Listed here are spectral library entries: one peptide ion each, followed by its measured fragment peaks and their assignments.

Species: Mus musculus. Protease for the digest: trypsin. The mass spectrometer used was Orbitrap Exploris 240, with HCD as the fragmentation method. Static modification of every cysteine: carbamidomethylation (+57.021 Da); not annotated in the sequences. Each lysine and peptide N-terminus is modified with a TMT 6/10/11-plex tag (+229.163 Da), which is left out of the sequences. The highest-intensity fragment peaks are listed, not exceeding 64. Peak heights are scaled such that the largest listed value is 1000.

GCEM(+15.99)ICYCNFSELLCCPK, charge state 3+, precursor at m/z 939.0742
120.079 136 <imm(F)>
133.041 254 <imm(C(cam))>
136.074 236 <imm(Y)>
178.062 79
181.094 39
217.079 57 <internal-SE>
217.094 31
228.104 31
230.166 194 <cleaved tag>
234.120 44 <internal-NF-CO>
262.114 43 <internal-NF>
274.117 44 <internal-IC>
275.076 115 <internal-CN>
296.102 72 <internal-CY-CO>
324.096 65 <internal-CY>
330.162 45 <internal-SEL>
331.135 41
362.148 145
376.270 204 <y1>
393.116 37
418.690 53
422.142 49 <internal-CNF>
427.203 40
447.215 47 <b2>
453.199 125
473.321 1000 <y2>
474.136 49
498.703 56
534.730 48
548.261 41 <a3>
576.256 166 <b3>
615.340 41 <y3-H2O>
631.296 38
633.349 362 <y3>
659.291 131 <b4-CH4SO>
723.288 370 <b4>
744.379 57
758.802 61
772.372 122 <b5-CH4SO>
790.800 152
793.376 558 <y4>
808.375 121 <a5>
836.370 455 <b5>
841.394 36
904.405 58
905.391 117
906.458 251 <y5>
932.401 146 <b6-CH4SO>
968.401 54 <a6>
985.025 32
996.397 407 <b6>
1019.540 117 <y6>
1067.468 53
1095.460 69 <b7-CH4SO>
1131.464 71 <a7>
1148.580 45 <y7>
1159.458 213 <b7>
1227.495 34
1228.492 36
1235.610 66 <y8>
1255.487 59 <b8-CH4SO>
1319.488 78 <b8>
1369.531 60 <b9-CH4SO>
1433.526 62 <b9>
Posterior probability: 0.99

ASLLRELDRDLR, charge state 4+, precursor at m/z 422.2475
110.070 305
112.085 183 <imm(R-NH3)>
115.085 196
120.281 137
134.755 141
175.116 601 <y1>
175.315 143
228.100 557
248.177 229
280.165 203 <y4(2+)>
288.199 1000 <y2>
301.203 201 <b1>
313.548 145
388.233 582 <b2>
411.197 167
436.272 207
442.933 239
463.360 164
466.928 440 <b10(3+)>
469.438 163
473.321 303 <a3>
499.742 175
501.315 369 <b3>
558.313 151
564.325 340 <b8(2+)>
584.817 217 <y9-NH3(2+)>
614.401 206 <b4>
823.982 189
843.039 172
856.438 152
1116.677 151
1187.417 167
Posterior probability: 0.99

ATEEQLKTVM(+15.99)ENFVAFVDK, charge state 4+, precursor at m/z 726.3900
110.070 139
120.079 1000 <imm(F)>
191.115 125 <internal-AF-CO>
219.109 67 <internal-AF>
219.146 140 <internal-FV-CO>
228.104 95
230.167 494 <cleaved tag>
247.140 60 <internal-FV>
248.177 90
277.081 79 <internal-M(+15.99)E>
301.203 71 <b1>
330.265 57
376.270 860 <y1>
391.122 125 <internal-M(+15.99)EN>
402.248 76 <b2>
441.295 56
489.352 139
491.295 976 <y2>
531.288 176 <b3>
590.362 697 <y3>
604.332 64
615.868 125
621.355 61 <b7-NH3(2+)>
629.864 859 <b7(2+)>
632.340 56
644.678 86
658.377 57
660.330 220 <b4>
666.010 139
666.390 97
671.382 176 <b8-H2O(2+)>
676.028 133
680.386 647 <b8(2+)>
707.906 83
715.922 225
720.915 128 <b9-H2O(2+)>
729.423 77
729.919 718 <b9(2+)>
737.426 513 <y4>
771.438 111
788.385 270 <b5>
803.436 161 <b10(2+)>
808.462 797 <y5>
821.961 57
835.958 141
843.533 100
867.956 169 <b11(2+)>
892.978 399
901.473 65 <b6>
905.996 68
907.531 131 <y6>
910.979 62
916.469 57 <b12-NH3(2+)>
924.976 451 <b12(2+)>
952.515 129
953.015 195
966.508 97
984.509 90
985.013 145
998.509 132 <b13(2+)>
1013.538 139
1048.043 59 <b14(2+)>
1056.082 81
1070.082 63
Posterior probability: 0.99

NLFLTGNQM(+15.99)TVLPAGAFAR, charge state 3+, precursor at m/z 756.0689
110.070 55
120.079 144 <imm(F)>
136.074 62
141.100 48 <internal-PA-CO>
158.090 39 <y1-NH3>
169.095 47 <internal-PA>
172.069 31 <internal-GN>
173.126 27 <internal-TV-CO>
175.116 127 <y1>
201.120 34 <internal-TV>
226.078 30
226.115 80 <internal-PAG>
228.104 42
230.166 116 <cleaved tag>
231.076 51 <internal-M(+15.99)T-H2O>
248.176 35
249.086 34 <internal-M(+15.99)T>
259.071 37
269.157 50
273.115 39 <internal-TGN>
283.099 27
297.151 96 <internal-PAGA>
342.106 34
344.207 124 <b1>
345.185 63 <y7(2+)>
376.192 36 <y3-NH3>
376.270 57
384.146 30
400.741 27
409.746 60
416.223 57
429.251 55
429.295 63 <a2>
444.217 56 <internal-PAGAF>
457.290 289 <b2>
486.272 27
495.279 29
515.253 36 <internal-PAGAFA>
521.274 89 <y5>
559.304 102
576.362 71 <a3>
592.310 151 <y6>
600.821 34
604.356 612 <b3>
629.331 45
671.352 29
672.333 95 <y7-NH3>
689.361 1000 <y7>
689.443 61 <a4>
717.437 606 <b4>
800.472 54 <b5-H2O>
802.442 431 <y8>
818.483 271 <b5>
857.494 38 <b6-H2O>
875.504 133 <b6>
892.531 31
901.510 185 <y9>
961.550 54 <a7>
989.545 182 <b7>
1002.556 191 <y10>
1006.569 27
1085.592 66 <y11-CH4SO>
1100.578 38 <b8-NH3>
1117.603 83 <b8>
Posterior probability: 0.99

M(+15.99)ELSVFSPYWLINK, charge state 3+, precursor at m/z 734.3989
120.079 456 <imm(F)>
132.079 61
136.074 139 <imm(Y)>
157.095 58 <internal-SP-CO>
159.089 1000 <imm(W)>
185.089 64 <internal-SP>
217.094 66 <internal-FS-H2O>
228.104 101
230.166 409 <cleaved tag>
233.125 331 <internal-PY-CO>
235.103 41 <internal-FS>
255.145 52
261.119 226 <internal-PY>
272.171 136 <internal-WL-CO>
300.166 72 <internal-WL>
322.149 44
344.675 51
348.150 41 <internal-SPY>
376.269 408 <y1>
377.200 52 <b1>
394.208 41
442.243 56 <b2-CH4SO>
447.195 129 <internal-PYW>
473.285 103 <y2-NH3>
490.311 947 <y2>
501.278 56
506.240 141 <b2>
511.256 44
555.325 114 <b3-CH4SO>
560.277 43 <internal-PYWL>
586.365 62 <y3-NH3>
593.827 50
603.393 966 <y3>
614.359 51
619.322 136 <b3>
624.343 44
642.355 255 <b4-CH4SO>
688.340 142 <b4-H2O>
699.451 47 <y4-NH3>
706.351 441 <b4>
711.357 48
713.428 113
716.474 444 <y4>
723.412 68
741.421 254 <b5-CH4SO>
777.422 74 <a5>
787.407 142 <b5-H2O>
805.418 462 <b5>
860.492 54
879.461 97
888.487 222 <b6-CH4SO>
902.548 155 <y5>
924.489 46 <a6>
952.484 212 <b6>
957.506 131
975.517 197 <b7-CH4SO>
1021.506 224 <b7-H2O>
1039.515 304 <b7>
1065.611 38 <y6>
1162.669 34 <y7>
1207.639 57
1235.623 91 <b9-CH4SO>
1271.636 42 <a9>
1299.628 123 <b9>
Posterior probability: 0.99